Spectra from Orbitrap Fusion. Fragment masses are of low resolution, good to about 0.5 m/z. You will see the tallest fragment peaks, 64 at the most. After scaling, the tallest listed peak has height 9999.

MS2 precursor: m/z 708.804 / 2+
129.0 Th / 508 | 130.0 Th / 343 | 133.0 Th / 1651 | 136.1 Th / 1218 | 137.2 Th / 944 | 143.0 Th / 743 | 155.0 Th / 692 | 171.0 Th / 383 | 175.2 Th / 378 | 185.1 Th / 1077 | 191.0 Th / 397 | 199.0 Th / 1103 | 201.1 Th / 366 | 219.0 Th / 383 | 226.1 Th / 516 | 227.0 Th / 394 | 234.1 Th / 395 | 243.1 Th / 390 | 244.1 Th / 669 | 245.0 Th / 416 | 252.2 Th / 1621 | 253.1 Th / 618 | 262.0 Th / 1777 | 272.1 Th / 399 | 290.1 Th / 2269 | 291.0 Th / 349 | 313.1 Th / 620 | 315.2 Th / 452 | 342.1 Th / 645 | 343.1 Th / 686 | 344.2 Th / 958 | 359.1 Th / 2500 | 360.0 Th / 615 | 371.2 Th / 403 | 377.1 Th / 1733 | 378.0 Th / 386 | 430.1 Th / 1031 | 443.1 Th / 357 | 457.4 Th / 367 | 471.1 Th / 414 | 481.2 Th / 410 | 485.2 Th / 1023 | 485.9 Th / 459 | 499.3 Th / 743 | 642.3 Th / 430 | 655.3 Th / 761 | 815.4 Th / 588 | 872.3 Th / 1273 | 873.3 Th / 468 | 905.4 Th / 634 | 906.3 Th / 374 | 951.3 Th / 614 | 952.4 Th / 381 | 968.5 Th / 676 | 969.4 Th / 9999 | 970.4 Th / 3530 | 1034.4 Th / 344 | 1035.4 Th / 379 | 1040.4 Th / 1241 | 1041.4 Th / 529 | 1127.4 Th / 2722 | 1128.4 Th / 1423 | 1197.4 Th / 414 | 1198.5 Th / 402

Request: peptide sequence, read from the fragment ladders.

The 2+ precursor ion, m/z 708.804, has neutral mass 1415.593 Da.

From the C-terminus, the y series, with water plus one proton (19.018) as its origin:
y? 185.1: +166.1 = a stretch that the mass alone does not identify
y? 313.1: +128.0 = K/Q
y? 499.3: +186.2 = W
y? 655.3: +156.0 = a gap that could be R, or G + V
y? 815.4: +160.1 = C(+57.02)
y? 872.3: +56.9 = G
y? 969.4: +97.1 = P
y? 1040.4: +71.0 = A
y? 1127.4: +87.0 = S
Gap from the last y ion to MH+: 289.2 = a gap that could be C(+57.02) + E

Series: b; read from: N-terminus; start: a proton (1.007):
b2 290.1: +289.1 = a gap that could be C(+57.02) + E
b3 377.1: +87.0 = S

These singly charged ions give only part of the sequence: <gap 289.1>SAPGC[+57.0215]<gap 156.0>W(K/Q)<gap 166.1>.

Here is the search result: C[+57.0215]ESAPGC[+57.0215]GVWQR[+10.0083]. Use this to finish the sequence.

C[+57.0215]E accounts for the 289.1 gap (calc. 289.073).
GV accounts for the 156.0 gap (calc. 156.090).
R[+10.0083] accounts for the 166.1 gap (calc. 166.109).
Its calculated mass is 1415.595 Da, and the precursor gives 1415.593.

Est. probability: 0.99
Assigned peaks: 185.1 (y1), 313.1 (y2), 499.3 (y3), 655.3 (y5), 815.4 (y6), 872.3 (y7), 969.4 (y8), 485.2 (y8^2), 1040.4 (y9), 1127.4 (y10), 290.1 (b2), 377.1 (b3), 481.2 (y3-18), 272.1 (b2-18), 359.1 (b3-18), 430.1 (b4-18), 133.0 (a1), 262.0 (a2), 378.0 (b3 isotope), 873.3 (y7 isotope), 970.4 (y8 isotope), 1041.4 (y9 isotope), 1128.4 (y10 isotope)